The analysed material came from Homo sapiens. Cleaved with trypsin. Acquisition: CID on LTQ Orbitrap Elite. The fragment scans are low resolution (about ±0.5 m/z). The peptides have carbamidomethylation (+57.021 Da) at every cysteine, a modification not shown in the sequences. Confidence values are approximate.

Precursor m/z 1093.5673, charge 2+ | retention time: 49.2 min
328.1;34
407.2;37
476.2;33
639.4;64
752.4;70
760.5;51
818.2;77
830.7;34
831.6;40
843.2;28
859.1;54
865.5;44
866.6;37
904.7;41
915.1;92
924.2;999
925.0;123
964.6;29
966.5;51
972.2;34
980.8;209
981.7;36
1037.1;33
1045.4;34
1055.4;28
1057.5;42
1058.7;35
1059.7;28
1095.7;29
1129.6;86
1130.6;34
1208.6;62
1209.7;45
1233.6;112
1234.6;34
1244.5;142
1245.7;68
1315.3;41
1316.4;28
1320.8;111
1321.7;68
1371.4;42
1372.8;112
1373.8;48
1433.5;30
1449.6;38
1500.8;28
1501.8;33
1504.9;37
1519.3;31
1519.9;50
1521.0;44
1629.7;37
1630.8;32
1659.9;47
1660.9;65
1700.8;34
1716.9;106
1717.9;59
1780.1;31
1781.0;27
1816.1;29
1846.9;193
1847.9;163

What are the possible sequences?
  LLIPDDFKDYTLLYEEAK 99%

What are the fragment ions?
924.2 = y15(2+), 980.8 = y16(2+), 1846.9 = y15, 1847.9 = y15 iso1, 1244.5 = y10, 1372.8 = y11, 915.1 = y15-18(2+), 1129.6 = y9, 818.2 = y13(2+), 752.4 = y6, 1245.7 = y10 iso1, 1321.7 = b11, 966.5 = y8, 760.5 = y12(2+), 1373.8 = y11 iso1, 865.5 = y7, 1057.5 = b9, 1058.7 = b9 iso1, 1130.6 = y9 iso1, 1037.1 = y17(2+), 476.2 = y4, 1501.8 = y12-18

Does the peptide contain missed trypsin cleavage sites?
1; cleavage was missed after K8.

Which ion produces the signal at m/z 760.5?
m/z 760.5 is labelled y12(2+), which refers to the last 12 residues (FKDYTLLYEEAK), charge 2+.